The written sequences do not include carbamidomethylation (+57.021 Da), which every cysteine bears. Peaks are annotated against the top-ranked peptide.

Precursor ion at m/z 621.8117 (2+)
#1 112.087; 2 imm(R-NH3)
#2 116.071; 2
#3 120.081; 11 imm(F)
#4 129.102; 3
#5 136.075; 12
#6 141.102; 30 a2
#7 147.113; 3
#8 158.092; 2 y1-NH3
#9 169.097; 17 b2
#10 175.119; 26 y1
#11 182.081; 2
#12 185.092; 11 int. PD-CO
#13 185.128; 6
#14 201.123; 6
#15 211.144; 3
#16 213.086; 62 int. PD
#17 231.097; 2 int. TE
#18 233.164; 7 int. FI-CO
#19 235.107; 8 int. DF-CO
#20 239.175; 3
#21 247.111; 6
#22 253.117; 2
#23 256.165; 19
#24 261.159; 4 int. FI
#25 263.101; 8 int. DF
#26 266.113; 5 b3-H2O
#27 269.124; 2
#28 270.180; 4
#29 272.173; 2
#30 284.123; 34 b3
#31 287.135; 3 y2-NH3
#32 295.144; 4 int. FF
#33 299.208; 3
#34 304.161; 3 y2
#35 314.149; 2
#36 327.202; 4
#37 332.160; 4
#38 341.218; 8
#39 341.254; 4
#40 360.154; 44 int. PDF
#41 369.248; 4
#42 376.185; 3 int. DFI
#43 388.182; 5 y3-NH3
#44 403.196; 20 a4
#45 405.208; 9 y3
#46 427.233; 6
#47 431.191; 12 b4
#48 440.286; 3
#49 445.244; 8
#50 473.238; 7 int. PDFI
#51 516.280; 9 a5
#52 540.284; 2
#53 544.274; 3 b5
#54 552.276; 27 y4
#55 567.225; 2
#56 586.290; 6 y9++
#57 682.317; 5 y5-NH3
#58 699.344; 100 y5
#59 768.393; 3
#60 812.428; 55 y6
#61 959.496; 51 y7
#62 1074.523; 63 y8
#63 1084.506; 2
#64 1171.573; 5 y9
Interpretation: APDFIFFTER [almost certain]
PTMs: none | Monoisotopic mass: 1241.6081 Da | Precursor mass error: +0.6 ppm | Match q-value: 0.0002 | Residues whose order the peaks leave open: none

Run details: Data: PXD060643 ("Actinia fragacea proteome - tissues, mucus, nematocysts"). This sample is of Actinia fragacea origin. Recorded for this sample: material: nematocysts; extract: SDT buffer protein extract, trypsin digest. Digestion was done with trypsin. MS/MS acquired on Q Exactive HF.